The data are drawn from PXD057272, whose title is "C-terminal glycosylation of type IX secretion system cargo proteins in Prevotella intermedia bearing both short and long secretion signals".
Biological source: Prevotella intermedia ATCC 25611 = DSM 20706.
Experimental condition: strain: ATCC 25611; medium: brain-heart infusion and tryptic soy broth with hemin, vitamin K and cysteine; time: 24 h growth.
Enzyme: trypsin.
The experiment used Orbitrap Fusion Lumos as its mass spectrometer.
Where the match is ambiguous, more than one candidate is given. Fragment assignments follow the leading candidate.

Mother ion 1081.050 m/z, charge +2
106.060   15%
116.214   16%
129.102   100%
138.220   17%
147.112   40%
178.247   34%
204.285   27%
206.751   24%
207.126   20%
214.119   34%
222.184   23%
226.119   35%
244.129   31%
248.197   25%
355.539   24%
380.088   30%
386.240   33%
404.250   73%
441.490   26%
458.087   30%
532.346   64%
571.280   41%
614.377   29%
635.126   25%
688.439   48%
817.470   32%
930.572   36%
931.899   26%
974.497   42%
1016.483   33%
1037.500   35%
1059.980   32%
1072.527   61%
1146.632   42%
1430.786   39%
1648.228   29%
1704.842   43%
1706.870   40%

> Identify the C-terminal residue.
Lysine, i.e. K.

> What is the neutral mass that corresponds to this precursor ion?
With 1.00728 as the proton mass, (m/z − 1.00728) × 2 = 2160.085 Da.

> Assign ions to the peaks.
147.11: y1 +K | 404.25: y4 +GTV | 532.35: y5 +K | 688.44: y7 +GV | 817.47: y8 +E | 930.57: y9 +I | 1146.63: y11 +SE | 1430.79: y14 +GNL | 1704.84: y16 +NC[+57.0215] | 974.50: y18^2+ +DK | 214.12: b2 +VN | 571.28: b5 +DKN | 129.10: y1-H2O | 386.24: y4-H2O | 614.38: y6-NH3 | 1072.53: prec-NH3^2+ | 244.13: DK internal

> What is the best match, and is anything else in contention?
{"VNDKNC[+57.0215]GNLSEIEGVKGTVK": "firm, 99%"}

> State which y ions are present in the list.
y1, y4, y5, y7, y8, y9, y11, y14, y16 and y18.

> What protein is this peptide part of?
Peptidase (CUB97_09605, A0A2M8M370), residues 243 to 262; the same sequence is also encoded elsewhere (other genes: 7).

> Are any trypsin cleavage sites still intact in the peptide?
The sequence shows 2: after K4 and K16.